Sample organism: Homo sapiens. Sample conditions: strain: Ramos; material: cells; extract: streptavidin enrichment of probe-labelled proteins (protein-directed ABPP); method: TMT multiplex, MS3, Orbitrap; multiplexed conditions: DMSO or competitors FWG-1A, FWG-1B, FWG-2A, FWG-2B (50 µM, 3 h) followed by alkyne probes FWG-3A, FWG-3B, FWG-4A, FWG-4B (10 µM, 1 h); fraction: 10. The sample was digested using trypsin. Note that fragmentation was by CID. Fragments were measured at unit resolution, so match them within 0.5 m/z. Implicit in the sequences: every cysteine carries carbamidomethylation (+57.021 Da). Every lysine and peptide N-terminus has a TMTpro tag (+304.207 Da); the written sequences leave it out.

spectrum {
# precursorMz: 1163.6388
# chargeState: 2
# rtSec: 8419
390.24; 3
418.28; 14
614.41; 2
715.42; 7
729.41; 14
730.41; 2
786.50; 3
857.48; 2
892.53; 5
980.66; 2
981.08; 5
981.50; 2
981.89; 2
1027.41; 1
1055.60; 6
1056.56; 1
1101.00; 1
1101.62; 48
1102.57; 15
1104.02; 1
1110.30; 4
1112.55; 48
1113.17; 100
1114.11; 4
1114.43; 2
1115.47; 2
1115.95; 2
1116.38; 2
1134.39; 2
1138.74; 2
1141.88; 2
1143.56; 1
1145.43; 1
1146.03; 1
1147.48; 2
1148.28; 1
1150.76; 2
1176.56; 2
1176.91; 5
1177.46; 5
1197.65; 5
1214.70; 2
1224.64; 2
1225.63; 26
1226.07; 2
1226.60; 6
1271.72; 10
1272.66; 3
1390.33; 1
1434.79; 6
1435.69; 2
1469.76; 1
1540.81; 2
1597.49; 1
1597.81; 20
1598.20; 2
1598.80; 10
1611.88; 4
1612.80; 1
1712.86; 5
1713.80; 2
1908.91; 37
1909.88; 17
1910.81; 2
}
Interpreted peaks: 390.24 a1+, 418.28 b1+, 614.41 b3+, 715.42 y7+, 729.41 b4+, 730.41 b4+ isotope, 786.50 y8+, 857.48 y9+, 892.53 b5+, 1055.60 b6+, 1056.56 b6+ isotope, 1101.62 y11+, 1102.57 y11+ isotope, 1112.55 b7+, 1214.70 y12+, 1225.63 b8+, 1271.72 y13+, 1272.66 y13+ isotope, 1434.79 y14+, 1435.69 y14+ isotope, 1469.76 b10+, 1540.81 b11+, 1597.81 y15+, 1611.88 b12+, 1612.80 b12+ isotope, 1712.86 y16+, 1713.80 y16+ isotope, 1908.91 y18+, 1909.88 y18+ isotope
Best match: LPVDYYGIPFAAPTALASR (99%)
Molecular formula: C104[13C]7H169N23[15N]2O29 | Monoisotopic mass: 2325.2694 Da | Precursor error: -2.7 ppm | Bonds covered: 10 of 18 | Source protein: Ubiquitin-associated protein 2 (UBAP2, Q5T6F2) | Protein positions: 835-853 | Protein's organism: Homo sapiens | Neutral mass: 2325.263 Da | Residues the ladder does not order: P2-V3, P9-F10, P13-R19